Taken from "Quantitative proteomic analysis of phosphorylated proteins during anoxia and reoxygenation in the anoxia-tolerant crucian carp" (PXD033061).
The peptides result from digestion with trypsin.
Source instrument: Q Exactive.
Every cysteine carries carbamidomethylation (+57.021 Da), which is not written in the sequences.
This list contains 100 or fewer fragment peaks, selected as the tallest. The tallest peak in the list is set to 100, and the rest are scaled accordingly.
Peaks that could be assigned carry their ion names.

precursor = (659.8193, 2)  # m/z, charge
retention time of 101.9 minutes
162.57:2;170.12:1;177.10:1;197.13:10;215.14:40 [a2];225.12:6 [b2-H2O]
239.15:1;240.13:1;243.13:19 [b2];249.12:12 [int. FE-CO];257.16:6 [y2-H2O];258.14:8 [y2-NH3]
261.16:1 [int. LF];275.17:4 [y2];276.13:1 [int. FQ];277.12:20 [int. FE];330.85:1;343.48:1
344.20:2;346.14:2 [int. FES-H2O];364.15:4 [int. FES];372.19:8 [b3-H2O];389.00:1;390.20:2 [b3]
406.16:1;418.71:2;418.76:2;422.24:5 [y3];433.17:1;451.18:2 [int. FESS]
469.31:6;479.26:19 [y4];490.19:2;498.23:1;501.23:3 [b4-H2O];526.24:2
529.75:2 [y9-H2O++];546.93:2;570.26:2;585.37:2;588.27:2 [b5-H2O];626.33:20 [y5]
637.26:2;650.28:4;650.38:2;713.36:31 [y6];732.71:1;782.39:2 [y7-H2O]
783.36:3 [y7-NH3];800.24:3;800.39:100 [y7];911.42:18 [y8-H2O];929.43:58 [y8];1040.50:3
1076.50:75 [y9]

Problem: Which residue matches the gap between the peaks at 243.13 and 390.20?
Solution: The peaks are 147.07 apart, matching phenylalanine (F) with residue mass 147.07.

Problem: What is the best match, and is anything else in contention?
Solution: ELFESSFGFQK
Estimated confidence: 99%
Could also be: none

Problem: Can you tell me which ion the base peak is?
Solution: At m/z 800.39 the ion is y7, which denotes the last 7 residues (SSFGFQK), charge 1+.

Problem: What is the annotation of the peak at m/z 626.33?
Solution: Identity of m/z 626.33: y5 - the last 5 residues (FGFQK), charge 1+.

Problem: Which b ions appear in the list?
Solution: b2 and b3.

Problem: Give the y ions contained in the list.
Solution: y2, y3, y4, y5, y6, y7, y8 and y9.